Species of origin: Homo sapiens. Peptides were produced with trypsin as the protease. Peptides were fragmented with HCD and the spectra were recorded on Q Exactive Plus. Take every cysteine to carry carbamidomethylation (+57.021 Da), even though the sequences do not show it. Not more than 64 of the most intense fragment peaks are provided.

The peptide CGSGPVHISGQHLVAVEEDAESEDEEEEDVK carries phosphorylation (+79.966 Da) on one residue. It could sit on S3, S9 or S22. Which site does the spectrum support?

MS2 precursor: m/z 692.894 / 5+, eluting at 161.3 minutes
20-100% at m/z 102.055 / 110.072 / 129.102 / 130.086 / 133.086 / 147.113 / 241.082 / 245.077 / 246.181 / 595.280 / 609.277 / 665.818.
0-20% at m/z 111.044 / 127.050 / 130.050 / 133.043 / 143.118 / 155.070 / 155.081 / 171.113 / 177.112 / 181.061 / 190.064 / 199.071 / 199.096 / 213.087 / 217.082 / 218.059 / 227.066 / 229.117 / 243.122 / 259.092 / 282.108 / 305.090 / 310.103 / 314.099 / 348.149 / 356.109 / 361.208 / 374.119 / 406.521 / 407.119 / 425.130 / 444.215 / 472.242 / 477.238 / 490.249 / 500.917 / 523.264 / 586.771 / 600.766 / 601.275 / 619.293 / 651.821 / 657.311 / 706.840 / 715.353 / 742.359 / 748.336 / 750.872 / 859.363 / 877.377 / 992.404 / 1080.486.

What is seen for b12^2+ at 609.277, b13^2+ at 665.818 and b15^2+ at 750.872 fits S22 and does not fit S9. A modification at S22 accounts for b12^2+ at 609.277, b13^2+ at 665.818 and b15^2+ at 750.872, whereas one at S3 does not. The modification resides on S22; written in full, CGSGPVHISGQHLVAVEEDAES[Phospho]EDEEEEDVK.

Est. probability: 0.99
Annotation: 110.072 is immonium H | 102.055 is immonium E | 246.181 is y2 | 147.113 is y1 | 609.277 is b12^2+ | 241.082 is internal-EE-H2O | 129.102 is y1-H2O | 665.818 is b13^2+ | 130.086 is y1-NH3 | 245.077 is internal-ED | 356.109 is internal-EED-H2O | 750.872 is b15^2+ | 133.043 is a1 | 715.353 is b14^2+ | 259.092 is internal-EE | 406.521 is b12^3+ | 171.113 is internal-VA | 374.119 is internal-EED | 619.293 is y5 | 227.066 is internal-ED-H2O | 361.208 is y3 | 1080.486 is b11 | 218.059 is b2 | 500.917 is b15^3+ | 748.336 is y6 | 143.118 is internal-VA-CO | 992.404 is y8 | 600.766 is b12-NH3^2+ | 490.249 is y4 | 305.090 is b3 | 742.359 is b15-NH3^2+ | 229.117 is internal-VE | 217.082 is internal-ED-CO | 477.238 is b14^3+ | 444.215 is b13^3+ | 877.377 is y7 | 348.149 is b7^2+ | 657.311 is b13-NH3^2+ | 190.064 is a2 | 706.840 is b14-NH3^2+ | 472.242 is y4-H2O | 859.363 is y7-H2O | 155.081 is internal-GP